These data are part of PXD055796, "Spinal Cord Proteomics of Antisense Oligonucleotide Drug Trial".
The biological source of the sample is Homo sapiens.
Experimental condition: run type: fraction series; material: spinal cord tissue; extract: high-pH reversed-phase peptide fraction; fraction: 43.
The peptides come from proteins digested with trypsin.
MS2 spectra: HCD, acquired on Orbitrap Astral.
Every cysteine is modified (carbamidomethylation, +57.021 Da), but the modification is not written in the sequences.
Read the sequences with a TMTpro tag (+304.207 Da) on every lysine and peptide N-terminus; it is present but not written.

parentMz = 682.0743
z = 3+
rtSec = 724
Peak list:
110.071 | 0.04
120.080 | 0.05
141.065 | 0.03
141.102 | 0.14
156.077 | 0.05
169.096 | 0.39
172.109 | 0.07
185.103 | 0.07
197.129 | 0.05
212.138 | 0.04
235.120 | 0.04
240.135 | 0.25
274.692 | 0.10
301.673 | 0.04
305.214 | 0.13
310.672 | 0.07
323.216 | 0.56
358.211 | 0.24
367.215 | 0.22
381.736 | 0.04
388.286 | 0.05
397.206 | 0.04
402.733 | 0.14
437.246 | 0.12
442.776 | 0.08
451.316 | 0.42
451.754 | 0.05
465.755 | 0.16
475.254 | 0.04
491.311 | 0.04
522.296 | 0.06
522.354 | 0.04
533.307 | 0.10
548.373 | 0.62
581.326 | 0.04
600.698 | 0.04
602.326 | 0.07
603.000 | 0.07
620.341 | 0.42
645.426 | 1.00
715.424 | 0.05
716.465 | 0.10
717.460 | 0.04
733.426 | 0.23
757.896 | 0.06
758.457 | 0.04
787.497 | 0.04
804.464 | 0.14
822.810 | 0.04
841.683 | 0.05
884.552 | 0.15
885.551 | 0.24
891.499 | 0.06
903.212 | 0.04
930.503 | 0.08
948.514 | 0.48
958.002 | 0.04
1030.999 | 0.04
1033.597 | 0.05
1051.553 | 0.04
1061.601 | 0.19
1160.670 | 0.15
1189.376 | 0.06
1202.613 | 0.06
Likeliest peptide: PMSLASGLVPAAPPK
Probability: 99%
Formula: C81[13C]14H160N18[15N]4O24S | Monoisotopic mass: 2043.2048 Da | Error: -1.8 ppm | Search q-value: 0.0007 | From protein: Microtubule-associated protein 4 (MAP4, P27816)
Interpreted peaks:
ion	m/z
int. PA-CO	141.102
int. PA	169.096
int. VP	197.129
int. PAA	240.135
y(2)^2+	274.692
whole tag	305.214
y(3)^2+	323.216
y(6)^2+	442.776
y(1)	451.316
b(2)	533.307
y(2)	548.373
b(3)-H2O	602.326
b(3)	620.341
y(3)	645.426
b(4)-H2O	715.424
y(4)	716.465
b(4)	733.426
y(5)	787.497
b(5)	804.464
y(6)	884.552
b(6)	891.499
b(7)-H2O	930.503
b(7)	948.514
a(8)	1033.597
b(8)	1061.601
b(9)	1160.670